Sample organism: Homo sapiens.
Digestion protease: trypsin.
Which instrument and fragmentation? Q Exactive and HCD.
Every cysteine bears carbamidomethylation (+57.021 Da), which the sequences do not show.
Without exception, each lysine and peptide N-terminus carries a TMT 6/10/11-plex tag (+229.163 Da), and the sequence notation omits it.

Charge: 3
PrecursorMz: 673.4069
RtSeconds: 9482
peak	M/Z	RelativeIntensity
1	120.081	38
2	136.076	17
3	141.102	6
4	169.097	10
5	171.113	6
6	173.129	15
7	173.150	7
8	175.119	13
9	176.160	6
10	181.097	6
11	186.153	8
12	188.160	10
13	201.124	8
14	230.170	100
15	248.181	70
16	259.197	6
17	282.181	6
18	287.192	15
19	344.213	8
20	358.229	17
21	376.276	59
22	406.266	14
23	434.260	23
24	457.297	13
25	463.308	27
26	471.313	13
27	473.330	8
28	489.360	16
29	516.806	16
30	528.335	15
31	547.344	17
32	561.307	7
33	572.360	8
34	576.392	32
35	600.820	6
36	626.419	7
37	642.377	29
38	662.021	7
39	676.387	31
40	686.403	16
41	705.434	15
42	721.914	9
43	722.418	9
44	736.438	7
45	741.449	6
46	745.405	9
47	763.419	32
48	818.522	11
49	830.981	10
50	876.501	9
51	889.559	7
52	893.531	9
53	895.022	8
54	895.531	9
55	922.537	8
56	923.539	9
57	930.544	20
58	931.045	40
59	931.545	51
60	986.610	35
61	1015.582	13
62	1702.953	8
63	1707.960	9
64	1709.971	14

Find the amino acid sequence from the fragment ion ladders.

Precursor neutral mass is 2017.199 Da (m/z 673.4069, charge state 3+).

y ions: C-terminus first, starting mass water plus a proton (19.018):
y1 376.276: +357.258 = K(+229.16)
y2 463.308: +87.032 = S
y3 576.392: +113.084 = L/I
y4 705.434: +129.042 = E
y5 818.522: +113.088 = L/I
y6 889.559: +71.037 = A
y7 986.610: +97.051 = P
How far from the last y ion to MH+? 1031.60 = residues left unassigned

Beginning at a proton (1.007), read the b ions from the N-terminus:
b1 287.192: +286.185 = G with the terminal +229.16
b2 434.260: +147.068 = F
b3 547.344: +113.084 = L/I
b4 676.387: +129.043 = E
b5 763.419: +87.032 = S
b6 876.501: +113.082 = L/I

Given the precursor mass, the b ion at 876.501 and the y ion at 986.610 break bonds that are 156.10 apart: R

Sequence matched: GFIESIRPALELSK (theoretical mass 2017.198 Da). The masses do not tell L from I, so that choice is not read from the ladders.

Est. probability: 99%
Explained peaks:
120.081,imm. F
230.170,whole tag
259.197,a1+
282.181,internal PAL
287.192,b1+
344.213,y4-H2O++
376.276,y1+
406.266,a2+
434.260,b2+
463.308,y2+
516.806,b7++
547.344,b3+
576.392,y3+
676.387,b4+
705.434,y4+
721.914,b11++
722.418,b11++ isotope
736.438,y11++
745.405,b5-H2O+
763.419,b5+
818.522,y5+
876.501,b6+
889.559,y6+
986.610,y7+
1015.582,b7-NH3+